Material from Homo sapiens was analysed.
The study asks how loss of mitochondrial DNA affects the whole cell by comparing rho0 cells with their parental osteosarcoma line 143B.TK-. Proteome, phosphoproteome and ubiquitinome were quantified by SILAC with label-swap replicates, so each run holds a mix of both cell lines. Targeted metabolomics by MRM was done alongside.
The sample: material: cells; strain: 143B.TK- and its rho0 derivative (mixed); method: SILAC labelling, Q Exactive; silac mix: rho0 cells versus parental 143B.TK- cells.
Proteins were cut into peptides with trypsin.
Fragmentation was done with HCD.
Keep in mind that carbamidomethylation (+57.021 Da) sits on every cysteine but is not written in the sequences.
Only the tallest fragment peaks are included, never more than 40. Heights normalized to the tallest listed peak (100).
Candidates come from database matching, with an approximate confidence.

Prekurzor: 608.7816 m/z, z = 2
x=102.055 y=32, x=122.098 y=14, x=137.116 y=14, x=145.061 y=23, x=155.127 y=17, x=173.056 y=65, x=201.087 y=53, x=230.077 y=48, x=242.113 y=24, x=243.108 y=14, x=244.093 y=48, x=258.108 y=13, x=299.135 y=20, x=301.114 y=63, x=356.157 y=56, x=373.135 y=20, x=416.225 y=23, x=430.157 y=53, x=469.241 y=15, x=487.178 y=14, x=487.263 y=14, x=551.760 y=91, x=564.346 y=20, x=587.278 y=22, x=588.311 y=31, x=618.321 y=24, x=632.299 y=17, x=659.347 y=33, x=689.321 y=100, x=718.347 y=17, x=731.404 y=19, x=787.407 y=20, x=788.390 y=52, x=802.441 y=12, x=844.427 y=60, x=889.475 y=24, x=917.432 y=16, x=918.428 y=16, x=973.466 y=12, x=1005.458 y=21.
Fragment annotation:
ion	m/z
y4	416.225
y5 +A	487.263
y6 +T	588.311
y7 +A	659.347
y9 +GA	787.407
y10 +G	844.427
y11 +E	973.466
b1 +[Carbamyl]-E	173.056
b2 +A	244.093
b3 +E	373.135
b4 +G	430.157
b5 +G	487.178
a1	145.061
GPS internal	242.113
AEG internal	258.108
Imm-E	102.055
Candidate: [Carbamyl]-EAEGGAATAGPSR, 99%
Modifications: carbamylation on the N-terminus; Backbone bonds with an ion: 9 of 12; Taxon: Homo sapiens; Neutral mass: 1215.549 Da; Residues the ladder does not order: G10-R13